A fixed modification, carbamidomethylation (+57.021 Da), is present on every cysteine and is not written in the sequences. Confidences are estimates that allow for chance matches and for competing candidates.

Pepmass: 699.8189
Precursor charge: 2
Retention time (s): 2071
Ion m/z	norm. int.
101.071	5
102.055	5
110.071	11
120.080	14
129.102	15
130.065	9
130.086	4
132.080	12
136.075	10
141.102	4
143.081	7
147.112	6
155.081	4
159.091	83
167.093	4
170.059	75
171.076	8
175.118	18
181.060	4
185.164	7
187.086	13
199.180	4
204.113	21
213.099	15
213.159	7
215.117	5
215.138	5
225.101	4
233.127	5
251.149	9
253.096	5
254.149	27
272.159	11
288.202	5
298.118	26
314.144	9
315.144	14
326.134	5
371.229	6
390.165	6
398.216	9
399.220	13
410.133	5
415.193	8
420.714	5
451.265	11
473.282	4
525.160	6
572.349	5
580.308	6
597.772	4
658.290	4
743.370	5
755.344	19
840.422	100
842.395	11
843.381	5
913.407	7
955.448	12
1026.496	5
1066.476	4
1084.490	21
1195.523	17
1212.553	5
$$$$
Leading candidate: WQEDPYEYIR 0.99
Explained intensity: 45%
Cleavages seen: 9 of 9
Residues whose order the peaks leave open: none
Fragment assignments:
  101.071 imm. Q
  102.055 imm. E
  136.075 imm. Y
  159.091 imm. W
  175.118 y_1
  288.202 y_2
  298.118 b_2-NH3
  315.144 b_2
  390.165 internal PYE
  420.714 y_6 2+
  451.265 y_3
  580.308 y_4
  597.772 y_9-H2O 2+
  743.370 y_5
  840.422 y_6
  955.448 y_7
  1066.476 y_8-H2O
  1084.490 y_8
  1195.523 y_9-NH3
  1212.553 y_9

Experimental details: Taxon: Homo sapiens. Sample conditions: run type: fraction series; strain: MHCC97H; material: cells; health: hepatocellular carcinoma; method: Q Exactive, data-dependent LC-MS/MS. Peptide fragmentation: HCD.